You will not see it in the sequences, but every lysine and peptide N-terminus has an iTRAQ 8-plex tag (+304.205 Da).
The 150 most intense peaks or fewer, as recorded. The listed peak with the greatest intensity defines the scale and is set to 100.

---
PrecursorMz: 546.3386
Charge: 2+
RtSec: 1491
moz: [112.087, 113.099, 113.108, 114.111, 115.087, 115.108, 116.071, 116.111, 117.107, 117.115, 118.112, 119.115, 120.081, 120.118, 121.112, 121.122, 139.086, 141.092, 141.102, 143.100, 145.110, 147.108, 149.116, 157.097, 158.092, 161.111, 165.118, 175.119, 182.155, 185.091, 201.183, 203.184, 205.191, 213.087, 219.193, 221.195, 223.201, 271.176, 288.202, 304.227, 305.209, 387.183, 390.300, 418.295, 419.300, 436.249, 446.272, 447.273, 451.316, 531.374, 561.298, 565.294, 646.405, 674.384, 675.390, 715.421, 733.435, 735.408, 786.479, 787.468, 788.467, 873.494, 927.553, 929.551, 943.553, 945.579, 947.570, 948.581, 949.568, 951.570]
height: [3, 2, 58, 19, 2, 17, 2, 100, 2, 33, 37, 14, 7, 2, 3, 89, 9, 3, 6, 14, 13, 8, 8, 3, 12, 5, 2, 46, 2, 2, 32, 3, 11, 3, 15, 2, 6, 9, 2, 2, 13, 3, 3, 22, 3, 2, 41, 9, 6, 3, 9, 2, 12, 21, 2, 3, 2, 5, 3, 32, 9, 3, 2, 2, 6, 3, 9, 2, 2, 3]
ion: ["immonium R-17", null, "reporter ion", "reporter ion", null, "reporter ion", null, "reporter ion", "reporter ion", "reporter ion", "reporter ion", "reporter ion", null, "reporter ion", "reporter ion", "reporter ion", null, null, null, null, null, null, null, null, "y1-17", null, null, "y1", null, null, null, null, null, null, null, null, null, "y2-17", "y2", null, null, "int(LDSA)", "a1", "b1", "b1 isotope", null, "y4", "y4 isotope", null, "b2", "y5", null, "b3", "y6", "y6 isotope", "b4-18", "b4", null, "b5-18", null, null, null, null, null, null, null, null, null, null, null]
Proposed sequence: ILDSALR - 99%
Elemental formula: C41[13C]7H86N13[15N]O14
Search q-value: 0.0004
Protein: Cytochrome c oxidase subunit 5A, mitochondrial (COX5A, A0A3Q1EJA0)
Taxon: Acanthochromis polyacanthus
Observed mass: 1090.663 Da
Residues whose order the peaks leave open: none

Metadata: Organism of origin: Acanthochromis polyacanthus. Whole brain proteins from AllPrep flow-through, acetone precipitated, urea lysis, trypsin digestion, Sep-Pak desalting, iTRAQ 8-plex labelling of pooled samples, SCX fractionation into 15 fractions, nanoLC-MS/MS on Q Exactive HF, positive mode, top-10 HCD, three technical replicates. Sample details: material: whole brain; time: juvenile, 5 weeks old; extract: protein, tryptic peptides, SCX fractionated; mixed channels: control and elevated CO2 (short-term, long-term, inter-generational) for sensitive and tolerant parental phenotypes. The protease here was trypsin. Acquisition instrument: Q Exactive HF.